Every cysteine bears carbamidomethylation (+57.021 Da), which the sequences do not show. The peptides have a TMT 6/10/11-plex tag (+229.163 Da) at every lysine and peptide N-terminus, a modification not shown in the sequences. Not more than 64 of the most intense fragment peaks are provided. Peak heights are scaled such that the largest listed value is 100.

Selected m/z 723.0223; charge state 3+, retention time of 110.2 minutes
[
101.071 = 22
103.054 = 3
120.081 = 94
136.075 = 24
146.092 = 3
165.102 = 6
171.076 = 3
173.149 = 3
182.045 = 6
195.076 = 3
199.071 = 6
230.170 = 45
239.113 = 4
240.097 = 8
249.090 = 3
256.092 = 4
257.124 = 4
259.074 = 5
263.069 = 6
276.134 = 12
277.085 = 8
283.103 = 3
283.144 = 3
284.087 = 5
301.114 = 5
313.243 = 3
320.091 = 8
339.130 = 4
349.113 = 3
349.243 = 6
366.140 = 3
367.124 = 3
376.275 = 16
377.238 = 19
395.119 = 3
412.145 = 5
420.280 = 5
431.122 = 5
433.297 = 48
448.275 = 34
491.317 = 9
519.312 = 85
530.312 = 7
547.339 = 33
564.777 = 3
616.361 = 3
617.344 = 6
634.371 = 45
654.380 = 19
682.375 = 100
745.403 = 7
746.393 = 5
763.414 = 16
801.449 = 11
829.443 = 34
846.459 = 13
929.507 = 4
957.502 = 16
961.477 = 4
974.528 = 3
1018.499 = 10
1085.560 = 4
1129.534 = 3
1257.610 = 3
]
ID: FAAYFQQGDM[+15.9949]ESNGK
Confidence: 0.99
Chemical formula: C90[13C]8H145N21[15N]2O30S | Theoretical neutral mass: 2166.0457 Da | Mass error: -0.3 ppm | Intensity explained: 88% | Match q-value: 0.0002 | Residues the ladder does not order: G8-D9
Peak identities: 101.071 Imm-Q | 120.081 Imm-F | 136.075 Imm-Y | 230.170 cleaved tag | 249.090 internal M[+15.9949]E-CO | 257.124 internal QQ | 259.074 internal M[+15.9949]E-H2O | 263.069 internal DM[+15.9949] | 276.134 internal FQ | 277.085 internal M[+15.9949]E | 301.114 internal QGD | 320.091 internal GDM[+15.9949] | 349.243 a_1 | 376.275 y_1 | 377.238 b_1 | 420.280 a_2 | 433.297 y_2 | 448.275 b_2 | 491.317 a_3 | 519.312 b_3 | 530.312 y_3-NH3 | 547.339 y_3 | 616.361 y_4-H2O | 617.344 y_4-NH3 | 634.371 y_4 | 654.380 a_4 | 682.375 b_4 | 745.403 y_5-H2O | 746.393 y_5-NH3 | 763.414 y_5 | 801.449 a_5 | 829.443 b_5 | 929.507 a_6 | 957.502 b_6 | 961.477 y_7-CH4SO | 1018.499 y_8-CH4SO | 1085.560 b_7 | 1257.610 b_9

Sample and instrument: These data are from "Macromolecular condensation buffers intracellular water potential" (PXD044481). In terms of species, the sample is from Mus musculus. Recorded for this sample: material: primary lung fibroblasts; tmt channels: control, hypoosmotic, hyperosmotic, low temperature, high temperature (duplicates) mixed in one run. Enzyme used for proteolysis: trypsin. The instrument in this experiment was Q Exactive; ions were fragmented by HCD.